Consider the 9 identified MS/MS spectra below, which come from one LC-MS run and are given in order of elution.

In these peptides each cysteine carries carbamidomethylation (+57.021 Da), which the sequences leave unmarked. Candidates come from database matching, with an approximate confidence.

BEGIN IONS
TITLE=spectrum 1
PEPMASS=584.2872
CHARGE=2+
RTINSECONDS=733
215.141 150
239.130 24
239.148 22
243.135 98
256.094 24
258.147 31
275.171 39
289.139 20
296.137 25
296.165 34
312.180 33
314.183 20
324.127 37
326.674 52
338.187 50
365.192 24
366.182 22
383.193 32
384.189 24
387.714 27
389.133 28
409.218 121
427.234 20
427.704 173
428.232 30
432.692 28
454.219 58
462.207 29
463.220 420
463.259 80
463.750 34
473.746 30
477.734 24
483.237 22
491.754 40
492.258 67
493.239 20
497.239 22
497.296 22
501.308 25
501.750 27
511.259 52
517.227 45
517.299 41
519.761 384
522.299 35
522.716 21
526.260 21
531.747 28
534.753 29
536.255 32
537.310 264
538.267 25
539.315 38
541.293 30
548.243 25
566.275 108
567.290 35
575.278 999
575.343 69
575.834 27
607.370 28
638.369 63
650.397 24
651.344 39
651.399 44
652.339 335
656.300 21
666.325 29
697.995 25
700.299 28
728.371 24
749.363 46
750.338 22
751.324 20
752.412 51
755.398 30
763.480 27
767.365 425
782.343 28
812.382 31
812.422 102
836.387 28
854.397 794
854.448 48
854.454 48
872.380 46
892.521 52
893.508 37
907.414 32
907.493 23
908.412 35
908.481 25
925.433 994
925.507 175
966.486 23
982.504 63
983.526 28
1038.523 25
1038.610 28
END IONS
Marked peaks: 409.218 (y3 +AYR), 537.310 (y4 +K), 652.339 (y5 +D), 326.674 (y5++), 767.365 (y6 +D), 384.189 (y6++), 854.397 (y7 +S), 427.704 (y7++), 925.433 (y8 +A), 463.220 (y8++), 1038.523 (y9 +L), 519.761 (y9++), 243.135 (b2 +EL), 749.363 (y6-H2O), 750.338 (y6-NH3), 836.387 (y7-H2O), 907.414 (y8-H2O), 908.412 (y8-NH3), 454.219 (y8-H2O++), 383.193 (b4-H2O), 812.382 (b8-H2O), 215.141 (a2), 575.278 (parent-H2O++)
Proposed peptide: ELASDDKAYR
Est. probability: 0.90
Share of listed intensity explained: 66%; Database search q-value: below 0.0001
Probable second peptide in the scan: KILGTHIEQK [z=2] - 275.171 (y2), 517.299 (y4), 650.397 (b6), 755.398 (y6), 763.480 (b7), 812.422 (y7), 892.521 (b8), 925.507 (y8)

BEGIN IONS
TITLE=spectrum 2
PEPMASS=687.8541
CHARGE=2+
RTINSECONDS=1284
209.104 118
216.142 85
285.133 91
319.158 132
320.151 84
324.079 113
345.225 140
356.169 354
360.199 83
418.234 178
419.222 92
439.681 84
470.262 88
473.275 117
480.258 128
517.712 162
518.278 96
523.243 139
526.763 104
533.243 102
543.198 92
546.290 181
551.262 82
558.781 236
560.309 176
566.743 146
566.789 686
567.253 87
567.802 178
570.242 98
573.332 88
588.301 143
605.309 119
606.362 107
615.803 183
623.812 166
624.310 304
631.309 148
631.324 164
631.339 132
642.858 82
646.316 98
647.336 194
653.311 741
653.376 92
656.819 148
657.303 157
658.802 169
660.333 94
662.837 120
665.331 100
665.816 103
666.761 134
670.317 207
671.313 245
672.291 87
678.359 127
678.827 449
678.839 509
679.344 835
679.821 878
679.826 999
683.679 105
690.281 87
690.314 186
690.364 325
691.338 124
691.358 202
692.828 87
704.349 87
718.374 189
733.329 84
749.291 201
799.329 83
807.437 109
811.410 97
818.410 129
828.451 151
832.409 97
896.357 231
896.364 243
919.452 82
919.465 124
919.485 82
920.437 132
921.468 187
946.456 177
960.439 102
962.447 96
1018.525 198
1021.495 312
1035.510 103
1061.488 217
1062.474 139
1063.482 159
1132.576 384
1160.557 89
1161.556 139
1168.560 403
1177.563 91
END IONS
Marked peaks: 345.225 (y3 +LGR), 573.332 (y5 +EV), 807.437 (y7 +SF), 921.468 (y8 +N), 1035.510 (y9 +N), 1132.576 (y10 +P), 566.789 (y10++), 623.812 (y11++ +N), 551.262 (b5-NH3), 319.158 (b6-H2O++), 679.344 (parent-NH3++)
Proposed peptide: KNPNNSFEVLGR
Est. probability: 0.90
Share of listed intensity explained: 16%; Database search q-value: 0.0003

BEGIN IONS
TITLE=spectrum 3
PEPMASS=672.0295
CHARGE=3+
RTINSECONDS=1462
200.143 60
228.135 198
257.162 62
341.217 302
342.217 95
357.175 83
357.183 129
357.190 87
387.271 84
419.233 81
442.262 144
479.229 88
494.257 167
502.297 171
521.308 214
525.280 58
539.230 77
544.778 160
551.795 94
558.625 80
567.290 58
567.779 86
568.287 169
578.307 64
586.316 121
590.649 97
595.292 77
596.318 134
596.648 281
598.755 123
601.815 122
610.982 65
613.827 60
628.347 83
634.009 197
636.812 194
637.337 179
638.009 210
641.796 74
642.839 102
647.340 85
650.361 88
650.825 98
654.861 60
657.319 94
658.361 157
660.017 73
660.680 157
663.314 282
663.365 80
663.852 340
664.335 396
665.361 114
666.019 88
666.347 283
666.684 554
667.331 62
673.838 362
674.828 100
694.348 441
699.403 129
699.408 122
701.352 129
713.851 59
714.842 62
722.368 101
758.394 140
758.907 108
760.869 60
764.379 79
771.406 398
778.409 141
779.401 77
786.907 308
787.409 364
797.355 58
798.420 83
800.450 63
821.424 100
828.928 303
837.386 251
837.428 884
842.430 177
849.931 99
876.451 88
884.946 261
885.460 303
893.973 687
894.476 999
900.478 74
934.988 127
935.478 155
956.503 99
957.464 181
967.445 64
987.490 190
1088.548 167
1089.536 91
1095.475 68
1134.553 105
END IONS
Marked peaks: 521.308 (y5), 658.361 (y6 +H), 900.478 (y8 +QN), 987.490 (y9 +S), 494.257 (y9++), 1088.548 (y10 +T), 544.778 (y10++), 694.348 (y13++ +GEI), 758.394 (y14++ +K), 786.907 (y15++ +G), 837.428 (y16++ +T), 558.625 (y16+++), 893.973 (y17++ +L), 596.318 (y17+++), 634.009 (y18+++ +L), 228.135 (b2 +NL), 341.217 (b3 +L), 442.262 (b4 +T), 884.946 (b17++), 657.319 (y12-NH3++), 778.409 (y15-NH3++), 828.928 (y16-NH3++), 885.460 (y17-NH3++), 876.451 (b17-NH3++), 200.143 (a2), 666.019 (parent-H2O+++), 666.347 (parent-NH3+++), 596.648 (y17+++ isotope), 666.684 (parent-NH3+++ isotope), 787.409 (y15++ isotope), 894.476 (y17++ isotope)
Proposed peptide: NLLTGKGEITSQNHGFAVK
Est. probability: 0.99
Share of listed intensity explained: 50%; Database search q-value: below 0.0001

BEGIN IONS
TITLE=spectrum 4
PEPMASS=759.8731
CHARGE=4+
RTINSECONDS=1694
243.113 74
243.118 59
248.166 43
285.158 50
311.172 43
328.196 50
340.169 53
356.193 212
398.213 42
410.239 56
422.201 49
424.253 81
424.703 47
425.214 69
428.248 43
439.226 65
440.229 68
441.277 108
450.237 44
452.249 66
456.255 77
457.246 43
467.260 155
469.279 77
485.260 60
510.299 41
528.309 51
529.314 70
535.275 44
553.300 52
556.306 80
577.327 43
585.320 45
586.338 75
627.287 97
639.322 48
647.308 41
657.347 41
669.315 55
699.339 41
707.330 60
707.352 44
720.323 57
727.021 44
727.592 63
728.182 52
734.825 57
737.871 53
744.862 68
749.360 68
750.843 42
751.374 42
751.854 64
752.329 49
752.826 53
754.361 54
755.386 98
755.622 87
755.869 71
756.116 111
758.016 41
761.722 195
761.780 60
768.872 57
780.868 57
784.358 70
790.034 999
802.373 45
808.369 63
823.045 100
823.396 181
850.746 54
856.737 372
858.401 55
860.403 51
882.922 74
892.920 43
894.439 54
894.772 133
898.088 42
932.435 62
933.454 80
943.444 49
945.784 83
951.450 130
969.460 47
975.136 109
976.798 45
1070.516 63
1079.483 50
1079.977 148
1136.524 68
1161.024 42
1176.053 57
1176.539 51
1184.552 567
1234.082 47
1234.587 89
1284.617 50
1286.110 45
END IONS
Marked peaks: 456.255 (y4), 699.339 (y6 +NE), 882.922 (y15++), 627.287 (y16+++ +D), 1079.483 (y18++ +YD), 1184.552 (y20++ +PL), 790.034 (y20+++), 1234.082 (y21++ +V), 823.045 (y21+++), 1284.617 (y22++ +T), 856.737 (y22+++), 894.439 (y23+++ +I), 932.435 (y24+++ +N), 951.450 (y25+++ +G), 975.136 (y26+++ +A), 356.193 (b4), 469.279 (b5 +I), 439.226 (y4-NH3), 1176.053 (y20-NH3++), 452.249 (b5-NH3), 553.300 (b6-NH3), 328.196 (a4), 441.277 (a5), 755.386 (parent-H2O++++), 755.622 (parent-NH3++++), 311.172 (internal PVN), 428.248 (internal NITV), 755.869 (parent-NH3++++ isotope), 756.116 (parent-NH3++++ 2nd isotope), 894.772 (y23+++ isotope), 1234.587 (y21++ isotope)
Proposed peptide: IAGNITVPLYDDRPVNHEEGFNEAHTK
Est. probability: 0.90
Share of listed intensity explained: 50%; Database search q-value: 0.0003

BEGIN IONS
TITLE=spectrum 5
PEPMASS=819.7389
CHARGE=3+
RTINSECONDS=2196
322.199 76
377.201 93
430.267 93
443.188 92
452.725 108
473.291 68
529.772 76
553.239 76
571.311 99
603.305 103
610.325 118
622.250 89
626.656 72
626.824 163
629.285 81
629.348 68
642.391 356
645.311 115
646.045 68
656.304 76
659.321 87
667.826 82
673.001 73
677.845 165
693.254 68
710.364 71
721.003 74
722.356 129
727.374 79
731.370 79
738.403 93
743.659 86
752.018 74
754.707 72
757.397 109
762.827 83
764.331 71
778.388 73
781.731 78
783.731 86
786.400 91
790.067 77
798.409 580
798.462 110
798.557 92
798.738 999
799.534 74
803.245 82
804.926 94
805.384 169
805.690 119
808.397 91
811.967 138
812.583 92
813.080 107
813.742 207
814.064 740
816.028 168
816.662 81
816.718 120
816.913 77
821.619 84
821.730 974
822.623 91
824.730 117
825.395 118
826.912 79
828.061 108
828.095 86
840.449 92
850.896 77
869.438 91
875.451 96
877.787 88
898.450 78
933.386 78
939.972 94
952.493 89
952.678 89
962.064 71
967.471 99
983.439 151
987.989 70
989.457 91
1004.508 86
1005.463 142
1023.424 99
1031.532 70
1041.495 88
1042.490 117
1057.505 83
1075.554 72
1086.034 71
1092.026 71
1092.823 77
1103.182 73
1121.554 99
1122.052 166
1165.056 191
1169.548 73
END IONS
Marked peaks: 377.201 (y3 +TEK), 738.403 (y6 +TFL), 626.824 (y10++), 850.896 (y14++), 1121.554 (y19++), 1165.056 (y20++ +S), 757.397 (b7), 452.725 (b8++ +M[Oxidation]), 731.370 (b13++), 898.450 (y15-H2O++), 840.449 (b8-CH4SO), 722.356 (b13-H2O++), 798.409 (parent-CH4SO+++), 813.742 (parent-H2O+++), 814.064 (parent-NH3+++), 798.738 (parent-CH4SO+++ isotope), 1122.052 (y19++ isotope)
Proposed peptide: KSELDAIM[Oxidation]AETQKEETFLTEK
Est. probability: 0.90
Share of listed intensity explained: 31%; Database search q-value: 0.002

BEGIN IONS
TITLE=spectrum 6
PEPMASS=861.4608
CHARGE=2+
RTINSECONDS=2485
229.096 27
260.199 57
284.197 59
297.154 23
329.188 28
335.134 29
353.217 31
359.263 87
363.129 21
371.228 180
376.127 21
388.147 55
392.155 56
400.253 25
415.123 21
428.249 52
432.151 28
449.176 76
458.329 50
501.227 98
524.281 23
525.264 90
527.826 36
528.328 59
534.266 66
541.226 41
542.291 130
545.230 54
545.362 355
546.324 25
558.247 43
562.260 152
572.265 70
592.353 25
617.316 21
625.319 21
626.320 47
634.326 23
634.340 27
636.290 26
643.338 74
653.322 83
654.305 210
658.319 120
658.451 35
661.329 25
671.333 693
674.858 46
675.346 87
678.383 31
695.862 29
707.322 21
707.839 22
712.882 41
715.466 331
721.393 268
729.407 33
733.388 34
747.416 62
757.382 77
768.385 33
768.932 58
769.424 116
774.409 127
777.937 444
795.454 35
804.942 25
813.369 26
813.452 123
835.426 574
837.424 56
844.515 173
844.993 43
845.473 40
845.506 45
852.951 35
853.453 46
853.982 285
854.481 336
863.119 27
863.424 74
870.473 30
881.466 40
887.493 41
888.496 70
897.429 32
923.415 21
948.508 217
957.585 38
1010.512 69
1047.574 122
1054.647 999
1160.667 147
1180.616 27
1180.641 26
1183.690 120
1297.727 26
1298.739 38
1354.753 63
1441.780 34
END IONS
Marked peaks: 835.426 (y8), 948.508 (y9 +I), 1047.574 (y10 +V), 1160.667 (y11 +L), 747.416 (y14++ +YGI), 229.096 (b2 +NN), 392.155 (b3 +Y), 449.176 (b4 +G), 562.260 (b5 +I), 675.346 (b6 +L), 774.409 (b7 +V), 887.493 (b8 +I), 432.151 (b4-NH3), 545.230 (b5-NH3), 658.319 (b6-NH3), 757.382 (b7-NH3), 870.473 (b8-NH3), 534.266 (a5), 852.951 (parent-NH3++), 284.197 (internal GIL), 335.134 (internal NYG), 853.453 (parent-NH3++ isotope)
Proposed peptide: NNYGILVIPGYLGSNK
Est. probability: 0.90
Share of listed intensity explained: 23%; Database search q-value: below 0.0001

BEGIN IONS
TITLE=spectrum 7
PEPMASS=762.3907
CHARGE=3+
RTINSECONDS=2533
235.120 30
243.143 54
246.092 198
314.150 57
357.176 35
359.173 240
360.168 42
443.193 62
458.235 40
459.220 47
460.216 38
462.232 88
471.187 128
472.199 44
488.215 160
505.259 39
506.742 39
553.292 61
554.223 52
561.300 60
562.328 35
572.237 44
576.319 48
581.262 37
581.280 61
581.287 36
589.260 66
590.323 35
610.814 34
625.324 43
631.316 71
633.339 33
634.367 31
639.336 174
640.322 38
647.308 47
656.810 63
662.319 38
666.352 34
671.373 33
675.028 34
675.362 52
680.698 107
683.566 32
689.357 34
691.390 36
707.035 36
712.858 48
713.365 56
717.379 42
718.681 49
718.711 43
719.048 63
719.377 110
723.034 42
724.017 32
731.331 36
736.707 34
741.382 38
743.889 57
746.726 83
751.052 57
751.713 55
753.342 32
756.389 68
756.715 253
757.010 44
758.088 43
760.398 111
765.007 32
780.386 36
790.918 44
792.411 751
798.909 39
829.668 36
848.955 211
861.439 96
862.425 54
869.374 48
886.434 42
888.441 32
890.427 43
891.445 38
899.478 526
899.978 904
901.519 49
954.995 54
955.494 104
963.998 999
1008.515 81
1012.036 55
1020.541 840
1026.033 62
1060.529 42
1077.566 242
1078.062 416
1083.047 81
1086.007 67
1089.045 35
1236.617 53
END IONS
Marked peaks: 462.232 (y3 +WEK), 561.300 (y4 +V), 689.357 (y5 +Q), 760.398 (y6 +A), 861.439 (y7 +T), 1008.515 (y8 +F), 1236.617 (y10 +EV), 675.362 (y11++ +L), 743.889 (y12++ +H), 792.411 (y13++ +P), 848.955 (y14++ +I), 899.478 (y15++ +T), 963.998 (y16++ +E), 1020.541 (y17++ +I), 680.698 (y17+++), 1077.566 (y18++ +N), 718.711 (y18+++), 246.092 (b2 +MN), 359.173 (b3 +I), 488.215 (b4 +E), 589.260 (b5 +T), 639.336 (b11++), 712.858 (b12++ +F), 798.909 (b14++ +TA), 666.352 (y11-H2O++), 954.995 (y16-H2O++), 955.494 (y16-NH3++), 1012.036 (y17-NH3++), 471.187 (b4-NH3), 572.237 (b5-NH3), 460.216 (b8-NH3++), 581.287 (b10-NH3++), 756.389 (parent-H2O+++), 756.715 (parent-NH3+++), 235.120 (internal PH), 357.176 (internal NIE), 713.365 (b12++ isotope), 719.048 (y18+++ isotope), 719.377 (y18+++ 2nd isotope), 899.978 (y15++ isotope), 1078.062 (y18++ isotope)
Proposed peptide: MNIETIPHLEVFTAQVWEK
Est. probability: 0.99
Share of listed intensity explained: 74%; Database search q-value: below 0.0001

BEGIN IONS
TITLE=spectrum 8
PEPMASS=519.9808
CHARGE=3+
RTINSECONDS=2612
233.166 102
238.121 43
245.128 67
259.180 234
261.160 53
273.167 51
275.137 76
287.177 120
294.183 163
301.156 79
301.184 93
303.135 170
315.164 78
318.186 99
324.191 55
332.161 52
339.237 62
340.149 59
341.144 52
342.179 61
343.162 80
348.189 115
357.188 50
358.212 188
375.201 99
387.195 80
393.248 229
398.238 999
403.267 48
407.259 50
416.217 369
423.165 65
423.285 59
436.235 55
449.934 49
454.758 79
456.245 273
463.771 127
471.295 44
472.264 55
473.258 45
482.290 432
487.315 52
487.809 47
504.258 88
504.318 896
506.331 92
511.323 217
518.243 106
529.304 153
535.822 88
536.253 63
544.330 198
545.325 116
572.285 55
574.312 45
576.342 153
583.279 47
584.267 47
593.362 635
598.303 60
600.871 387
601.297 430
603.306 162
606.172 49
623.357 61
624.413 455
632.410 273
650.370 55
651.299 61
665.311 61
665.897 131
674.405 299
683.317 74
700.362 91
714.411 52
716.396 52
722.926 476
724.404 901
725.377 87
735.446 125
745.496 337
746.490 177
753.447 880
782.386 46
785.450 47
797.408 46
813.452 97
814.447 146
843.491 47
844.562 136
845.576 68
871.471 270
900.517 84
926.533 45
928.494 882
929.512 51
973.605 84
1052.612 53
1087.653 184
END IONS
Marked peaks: 294.183 (y2 +FK), 407.259 (y3 +L), 504.318 (y4 +P), 632.410 (y5 +K), 745.496 (y6 +L), 844.562 (y7 +V), 973.605 (y8 +E), 487.315 (y8++), 1087.653 (y9 +N), 544.330 (y9++), 600.871 (y10++ +I), 674.405 (y11++ +F), 722.926 (y12++ +P), 482.290 (y12+++), 358.212 (b3 +IPF), 471.295 (b4 +I), 813.452 (b7 +NEV), 926.533 (b8 +L), 576.342 (b10++ +KP), 535.822 (y9-NH3++), 665.897 (y11-NH3++), 714.411 (y12-NH3++), 785.450 (a7), 339.237 (internal LKP), 343.162 (internal NEV), 375.201 (internal FIN), 456.245 (internal INEV), 601.297 (internal PFINE), 700.362 (internal PFINEV)
Proposed peptide: IPFINEVLKPLFK
Est. probability: 0.99
Share of listed intensity explained: 35%; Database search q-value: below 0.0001

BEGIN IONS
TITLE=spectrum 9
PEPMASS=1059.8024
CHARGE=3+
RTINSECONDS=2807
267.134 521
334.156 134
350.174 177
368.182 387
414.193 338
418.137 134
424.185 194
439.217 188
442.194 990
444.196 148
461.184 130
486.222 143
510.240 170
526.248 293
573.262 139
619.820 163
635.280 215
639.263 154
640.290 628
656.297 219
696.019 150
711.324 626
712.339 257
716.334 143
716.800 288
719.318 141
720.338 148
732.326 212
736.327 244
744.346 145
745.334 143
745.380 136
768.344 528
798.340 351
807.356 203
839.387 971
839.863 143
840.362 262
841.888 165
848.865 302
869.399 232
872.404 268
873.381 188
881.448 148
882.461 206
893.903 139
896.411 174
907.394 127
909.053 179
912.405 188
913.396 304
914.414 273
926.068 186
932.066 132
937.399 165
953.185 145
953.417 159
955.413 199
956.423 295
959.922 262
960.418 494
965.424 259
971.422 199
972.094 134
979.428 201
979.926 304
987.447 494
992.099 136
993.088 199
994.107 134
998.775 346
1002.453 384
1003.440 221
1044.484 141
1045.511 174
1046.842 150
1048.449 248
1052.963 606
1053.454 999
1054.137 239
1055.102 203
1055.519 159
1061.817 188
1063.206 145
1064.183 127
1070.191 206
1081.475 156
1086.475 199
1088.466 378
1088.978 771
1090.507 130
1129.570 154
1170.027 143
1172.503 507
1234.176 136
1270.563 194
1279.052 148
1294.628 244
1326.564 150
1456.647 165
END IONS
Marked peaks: 267.134 (y2 +TF), 368.182 (y3 +T), 439.217 (y4 +A), 526.248 (y5 +S), 711.324 (y7 +AN), 839.387 (y8 +Q), 1002.453 (y9 +Y), 965.424 (y26+++), 442.194 (b5), 640.290 (b7 +PT), 768.344 (b8 +Q), 869.399 (b9 +T), 956.423 (b10 +S), 1172.503 (b12 +ES), 350.174 (y3-H2O), 424.185 (b5-H2O), 1054.137 (parent-NH3+++)
Proposed peptide: DAPASPTQTSESPYYTFNFAYQANSATTF
Est. probability: 0.90
Share of listed intensity explained: 29%; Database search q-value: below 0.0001

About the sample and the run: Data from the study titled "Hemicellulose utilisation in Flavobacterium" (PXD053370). Organism(s): Flavobacterium sp. F52. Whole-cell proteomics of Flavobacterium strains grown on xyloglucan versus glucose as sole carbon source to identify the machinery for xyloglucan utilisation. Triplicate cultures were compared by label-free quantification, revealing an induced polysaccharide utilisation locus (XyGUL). Recorded for this sample: strain: DSM2064 (UW101); material: whole cells; medium: minimal A medium with glucose. Proteins were cut into peptides with trypsin. Instrument used: Orbitrap Fusion.